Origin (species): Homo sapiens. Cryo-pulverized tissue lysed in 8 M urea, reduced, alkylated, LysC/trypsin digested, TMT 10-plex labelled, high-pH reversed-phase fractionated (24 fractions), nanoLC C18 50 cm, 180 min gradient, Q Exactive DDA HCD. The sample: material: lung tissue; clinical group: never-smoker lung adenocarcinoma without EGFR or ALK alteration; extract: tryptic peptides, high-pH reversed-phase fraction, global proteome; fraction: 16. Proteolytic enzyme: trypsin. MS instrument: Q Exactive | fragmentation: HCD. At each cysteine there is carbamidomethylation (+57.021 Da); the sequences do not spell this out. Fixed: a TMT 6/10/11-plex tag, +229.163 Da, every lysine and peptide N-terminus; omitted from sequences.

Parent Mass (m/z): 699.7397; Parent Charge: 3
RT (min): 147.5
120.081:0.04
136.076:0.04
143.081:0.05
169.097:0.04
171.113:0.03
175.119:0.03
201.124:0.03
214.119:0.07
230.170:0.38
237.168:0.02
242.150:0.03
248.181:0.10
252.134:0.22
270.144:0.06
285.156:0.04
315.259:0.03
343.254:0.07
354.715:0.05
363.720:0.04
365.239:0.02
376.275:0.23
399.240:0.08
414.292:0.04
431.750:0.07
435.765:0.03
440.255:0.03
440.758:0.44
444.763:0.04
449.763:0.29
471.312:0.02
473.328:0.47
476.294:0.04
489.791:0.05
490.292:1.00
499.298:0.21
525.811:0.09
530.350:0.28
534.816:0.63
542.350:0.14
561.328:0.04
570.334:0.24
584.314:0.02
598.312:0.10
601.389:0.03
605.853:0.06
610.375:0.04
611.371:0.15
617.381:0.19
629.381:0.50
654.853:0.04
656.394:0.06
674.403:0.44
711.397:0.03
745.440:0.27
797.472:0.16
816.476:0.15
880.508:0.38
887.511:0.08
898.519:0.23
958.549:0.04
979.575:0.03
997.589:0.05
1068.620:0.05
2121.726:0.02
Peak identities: 143.081 is int(AA), 169.097 is int(PA), 171.113 is int(VA), 201.124 is int(TV), 214.119 is int(AAA), 230.170 is cleaved tag, 237.168 is y2++, 242.150 is int(VAA), 252.134 is int(PAT-H2O), 270.144 is int(PAT), 285.156 is int(AAAA), 315.259 is a1, 343.254 is b1, 376.275 is y1, 414.292 is b2, 471.312 is b3, 473.328 is y2, 530.350 is y3, 542.350 is b4, 601.389 is a5, 611.371 is b5-H2O, 617.381 is y4, 629.381 is b5, 656.394 is y5-H2O, 674.403 is y5, 745.440 is y6, 797.472 is b7, 816.476 is y7, 880.508 is b8-H2O, 887.511 is y8, 898.519 is b8, 958.549 is y9, 979.575 is b9-H2O, 997.589 is b9, 1068.620 is b10
Candidate peptides:
* LAGASPATVAAAAAAGSGPK (prob. 99%)
Elemental formula: C86[13C]8H159N23[15N]2O28
Calculated mass: 2096.1995 Da
Mass error: -1.1 ppm
From protein: Protein flightless-1 homolog (FLII, Q13045)
Position in protein: 402-421
Taxon: Homo sapiens
Stretches of unproven order: P6-A7